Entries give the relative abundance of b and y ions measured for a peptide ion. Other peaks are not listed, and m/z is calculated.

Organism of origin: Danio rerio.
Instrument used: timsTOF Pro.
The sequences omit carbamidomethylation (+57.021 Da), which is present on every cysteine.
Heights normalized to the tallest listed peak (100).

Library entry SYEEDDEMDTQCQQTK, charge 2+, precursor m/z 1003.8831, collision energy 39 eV
248.160	16	y2
251.103	67	b2
376.219	72	y3
380.145	31	b3
504.278	57	y4
509.188	42	b4
624.215	33	b5
664.308	69	y5
739.242	51	b6
792.367	13	y6
868.284	28	b7
893.415	33	y7
999.325	66	b8
1008.441	100	y8
1114.352	13	b9
1139.482	31	y9
1503.489	33	b12

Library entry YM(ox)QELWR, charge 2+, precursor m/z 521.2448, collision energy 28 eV
311.106	38	b2
361.198	45	y2
439.165	21	b3
474.282	100	y3
568.207	21	b4
603.325	48	y4
731.383	91	y5
878.419	22	y6

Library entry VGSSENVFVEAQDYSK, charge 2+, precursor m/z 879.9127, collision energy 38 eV
244.129	29	b3
331.161	31	b4
397.208	46	y3
460.204	77	b5
512.235	47	y4
574.247	76	b6
640.294	100	y5
673.315	98	b7
711.331	55	y6
820.384	57	b8
840.373	40	y7
919.452	31	b9
939.442	37	y8
1048.495	9	b10
1086.510	46	y9
1119.532	26	b11
1185.579	9	y10
1299.622	38	y11

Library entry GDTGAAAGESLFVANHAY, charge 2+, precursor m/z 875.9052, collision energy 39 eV
274.103	29	b3
331.125	26	b4
390.177	32	y3
402.162	49	b5
473.199	100	b6
504.220	13	y4
544.236	62	b7
575.257	29	y5
601.258	33	b8
674.326	26	y6
730.300	19	b9
817.332	13	b10
821.394	14	y7
930.416	13	b11
934.478	8	y8
1021.510	28	y9
1077.485	5	b12
1150.553	13	y10
1176.553	14	b13
1207.574	17	y11
1278.611	19	y12
1498.692	5	b16

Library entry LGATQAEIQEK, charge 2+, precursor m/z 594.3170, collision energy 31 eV
242.150	35	b3
276.155	75	y2
404.214	28	y3
517.298	82	y4
542.293	28	b6
646.341	37	y5
671.336	72	b7
717.378	100	y6
845.436	34	y7
946.484	32	y8
1017.521	43	y9
1041.521	28	b10
1074.543	16	y10

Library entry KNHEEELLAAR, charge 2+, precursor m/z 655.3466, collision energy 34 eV
380.204	79	b3
430.277	26	y4
509.247	26	b4
543.361	74	y5
638.289	87	b5
672.404	34	y6
767.332	29	b6
801.446	63	y7
930.489	29	y8
1067.548	100	y9